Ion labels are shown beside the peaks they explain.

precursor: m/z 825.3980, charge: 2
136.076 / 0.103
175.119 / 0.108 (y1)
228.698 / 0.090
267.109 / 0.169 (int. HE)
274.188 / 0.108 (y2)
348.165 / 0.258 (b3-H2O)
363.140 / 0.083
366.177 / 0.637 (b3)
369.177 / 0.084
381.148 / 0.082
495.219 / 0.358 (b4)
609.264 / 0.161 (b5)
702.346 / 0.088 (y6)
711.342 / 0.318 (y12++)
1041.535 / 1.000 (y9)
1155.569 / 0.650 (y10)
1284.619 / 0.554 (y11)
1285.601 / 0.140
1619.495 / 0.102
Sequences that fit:
1. DIHENPELGNQEVR, secure
Modified residues: none
Formula: C68H108N22O26
Monoisotopic mass: 1648.7805 Da
Precursor mass error: +0.6 ppm
Intensity explained: 87%
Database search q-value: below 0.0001
Source protein: N-acyl-L-amino acid amidohydrolase (CCNA_02540, A0A0H3C9C6)
Precursor neutral mass: 1648.781 Da
Order not shown by the fragments: D1-I2, P6-L8, G9-E12

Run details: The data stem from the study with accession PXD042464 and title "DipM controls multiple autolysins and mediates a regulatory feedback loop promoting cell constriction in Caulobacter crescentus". The sample was prepared from Caulobacter vibrioides. Proteins were digested with trypsin. MS/MS on Q Exactive Plus, fragmentation by HCD.